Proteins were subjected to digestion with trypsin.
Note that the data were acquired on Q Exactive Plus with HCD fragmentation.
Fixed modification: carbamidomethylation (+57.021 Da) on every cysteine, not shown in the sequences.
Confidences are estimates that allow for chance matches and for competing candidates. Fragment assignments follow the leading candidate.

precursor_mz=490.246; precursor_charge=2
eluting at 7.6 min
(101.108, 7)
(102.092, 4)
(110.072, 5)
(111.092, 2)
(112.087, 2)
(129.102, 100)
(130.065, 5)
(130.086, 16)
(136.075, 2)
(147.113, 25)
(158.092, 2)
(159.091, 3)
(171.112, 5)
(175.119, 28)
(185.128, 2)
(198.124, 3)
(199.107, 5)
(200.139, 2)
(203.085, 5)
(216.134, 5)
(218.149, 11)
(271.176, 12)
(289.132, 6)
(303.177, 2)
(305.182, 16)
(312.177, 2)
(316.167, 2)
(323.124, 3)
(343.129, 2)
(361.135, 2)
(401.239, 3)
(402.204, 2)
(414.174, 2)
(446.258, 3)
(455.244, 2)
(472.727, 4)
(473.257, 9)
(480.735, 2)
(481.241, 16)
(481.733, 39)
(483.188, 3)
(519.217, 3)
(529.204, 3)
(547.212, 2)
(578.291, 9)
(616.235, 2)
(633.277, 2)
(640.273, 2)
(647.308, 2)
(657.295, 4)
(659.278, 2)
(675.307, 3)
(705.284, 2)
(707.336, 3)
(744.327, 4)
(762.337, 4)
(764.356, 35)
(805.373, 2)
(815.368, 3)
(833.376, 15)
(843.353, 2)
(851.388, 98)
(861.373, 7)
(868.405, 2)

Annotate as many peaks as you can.
147.113 → y1
218.149 → y2
305.182 → y3
578.291 → y5
707.336 → y6
764.356 → y7
851.388 → y8
216.134 → b2
675.307 → b6
762.337 → b7
833.376 → b8
129.102 → y1-18
130.086 → y1-17
200.139 → y2-18
198.124 → b2-18
199.107 → b2-17
657.295 → b6-18
744.327 → b7-18
815.368 → b8-18
101.108 → a1
481.241 → precursor-18^2
481.733 → precursor-17^2
361.135 → SGES internal
159.091 → immonium W

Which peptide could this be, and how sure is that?
KSGESWSAK [confident]

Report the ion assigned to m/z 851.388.
Identity of m/z 851.388: y8 - the last 8 residues (SGESWSAK), charge 1+.

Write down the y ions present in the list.
y1, y2, y3, y5, y6, y7 and y8.